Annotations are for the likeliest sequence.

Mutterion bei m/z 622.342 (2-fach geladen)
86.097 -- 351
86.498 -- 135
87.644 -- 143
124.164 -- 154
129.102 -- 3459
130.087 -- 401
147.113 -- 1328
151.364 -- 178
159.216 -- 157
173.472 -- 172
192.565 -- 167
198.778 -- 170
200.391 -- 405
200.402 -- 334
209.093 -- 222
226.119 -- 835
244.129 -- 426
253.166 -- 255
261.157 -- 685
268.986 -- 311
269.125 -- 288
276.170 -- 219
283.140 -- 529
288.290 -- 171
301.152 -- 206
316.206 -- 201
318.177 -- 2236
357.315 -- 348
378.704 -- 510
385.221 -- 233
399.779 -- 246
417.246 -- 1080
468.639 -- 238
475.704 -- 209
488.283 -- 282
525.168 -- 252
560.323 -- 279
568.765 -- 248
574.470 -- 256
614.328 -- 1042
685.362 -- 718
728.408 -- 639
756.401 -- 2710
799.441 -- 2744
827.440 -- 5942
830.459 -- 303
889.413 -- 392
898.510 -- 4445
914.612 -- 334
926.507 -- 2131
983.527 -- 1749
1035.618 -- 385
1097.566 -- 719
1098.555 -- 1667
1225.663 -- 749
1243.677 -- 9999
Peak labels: y1 +K at 147.113, y2 +N at 261.157, y3 +G at 318.177, y4 +V at 417.246, y5 +A at 488.283, b3 +IRD at 385.221, b6 +TGA at 614.328, b7 +A at 685.362, b8 +A at 756.401, b8++ at 378.704, b9 +A at 827.440, b10 +V at 926.507, b11 +G at 983.527, b12 +N at 1097.566, y1-H2O at 129.102, y1-NH3 at 130.087, y2-NH3 at 244.129, y3-NH3 at 301.152, b2-NH3 at 253.166, a8 at 728.408, a9 at 799.441, a10 at 898.510, precursor at 1243.677, L/I immonium at 86.097
Sequence: IRDTGAAAAVGNK
Confidence: secure
Chemical formula: C51H90N18O18
Bonds covered: 8 of 12
Source protein: Lipoprotein (FUT82_13800, A0A0B7GT51)
Neutral mass: 1242.669 Da
Order not shown by the fragments: I1-D3, T4-A6

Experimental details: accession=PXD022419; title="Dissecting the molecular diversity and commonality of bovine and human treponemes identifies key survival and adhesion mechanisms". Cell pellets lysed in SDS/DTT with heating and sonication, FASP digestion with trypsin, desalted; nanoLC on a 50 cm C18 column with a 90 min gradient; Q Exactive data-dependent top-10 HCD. Sample details: organism: Treponema phagedenis; material: cell pellet. Digestion of the proteins employed trypsin. The experiment used Q Exactive as its mass spectrometer.